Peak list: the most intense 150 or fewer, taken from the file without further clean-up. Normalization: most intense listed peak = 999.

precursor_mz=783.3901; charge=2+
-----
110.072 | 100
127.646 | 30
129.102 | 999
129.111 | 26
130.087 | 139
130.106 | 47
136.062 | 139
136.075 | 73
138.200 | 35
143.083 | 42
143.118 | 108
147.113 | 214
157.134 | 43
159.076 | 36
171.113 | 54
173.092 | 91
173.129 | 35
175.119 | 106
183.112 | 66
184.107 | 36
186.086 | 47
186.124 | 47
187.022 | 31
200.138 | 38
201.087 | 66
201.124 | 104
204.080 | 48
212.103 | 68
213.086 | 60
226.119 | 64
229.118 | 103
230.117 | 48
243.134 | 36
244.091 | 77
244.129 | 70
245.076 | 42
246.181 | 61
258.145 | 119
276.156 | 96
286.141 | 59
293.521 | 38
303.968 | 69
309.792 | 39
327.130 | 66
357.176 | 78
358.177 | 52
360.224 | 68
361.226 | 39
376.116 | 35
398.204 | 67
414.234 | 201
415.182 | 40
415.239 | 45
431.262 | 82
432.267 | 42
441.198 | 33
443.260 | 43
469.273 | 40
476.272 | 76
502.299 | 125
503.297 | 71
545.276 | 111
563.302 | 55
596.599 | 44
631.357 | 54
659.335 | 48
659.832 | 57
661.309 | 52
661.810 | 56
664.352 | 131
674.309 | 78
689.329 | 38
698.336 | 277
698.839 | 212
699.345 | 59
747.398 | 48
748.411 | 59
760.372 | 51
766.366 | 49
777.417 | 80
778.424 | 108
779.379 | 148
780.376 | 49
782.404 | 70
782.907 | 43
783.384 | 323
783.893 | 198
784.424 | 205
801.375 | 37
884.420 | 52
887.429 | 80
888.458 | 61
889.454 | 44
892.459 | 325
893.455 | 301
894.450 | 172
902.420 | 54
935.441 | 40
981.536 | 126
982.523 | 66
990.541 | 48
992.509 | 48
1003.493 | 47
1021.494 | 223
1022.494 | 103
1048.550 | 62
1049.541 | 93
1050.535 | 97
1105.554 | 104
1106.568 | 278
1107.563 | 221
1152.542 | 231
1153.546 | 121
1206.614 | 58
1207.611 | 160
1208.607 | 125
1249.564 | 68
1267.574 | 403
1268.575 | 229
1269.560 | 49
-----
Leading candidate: GLKDMELDTSSIEK, 99%
PTMs: none
Elemental formula: C65H112N16O26S
Theoretical neutral mass: 1564.7654 Da
Mass error: +0.1 ppm
Explained intensity: 48%
Source protein: Ryanodine receptor 1 (Ryr1, E9PZQ0)
Neutral mass: 1564.766 Da
Assignments:
- 129.102: y_1-H2O
- 130.087: y_1-NH3
- 130.106: y_1-H2O 13C
- 143.118: a_2
- 147.113: y_1
- 171.113: b_2
- 258.145: y_2-H2O
- 276.156: y_2
- 376.116: internal DME
- 414.234: b_4
- 415.239: b_4 13C
- 476.272: y_4
- 545.276: b_5
- 563.302: y_5
- 664.352: y_6
- 674.309: b_6
- 689.329: y_12-H2O++
- 698.336: y_12++
- 698.839: y_12++ 13C
- 699.345: y_12++ 13C2
- 779.379: y_7
- 780.376: y_7 13C
- 783.384: parent++
- 884.420: b_8-H2O
- 892.459: y_8
- 893.455: y_8 13C
- 902.420: b_8
- 1021.494: y_9
- 1022.494: y_9 13C
- 1152.542: y_10
- 1153.546: y_10 13C
- 1249.564: y_11-H2O
- 1267.574: y_11
- 1268.575: y_11 13C
Another precursor seems to contribute: LDQTGGVDFQAANVK/2 at m/z 781.89, with b_2 229.118, y_2 246.181, b_3 357.176, y_3 360.224, y_4 431.262, y_5 502.299, y_12 1206.614

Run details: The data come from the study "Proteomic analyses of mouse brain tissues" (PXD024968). The sample originates from Mus musculus. Proteins were subjected to digestion with trypsin. Instrument used: Q Exactive HF. Fragmentation used: HCD.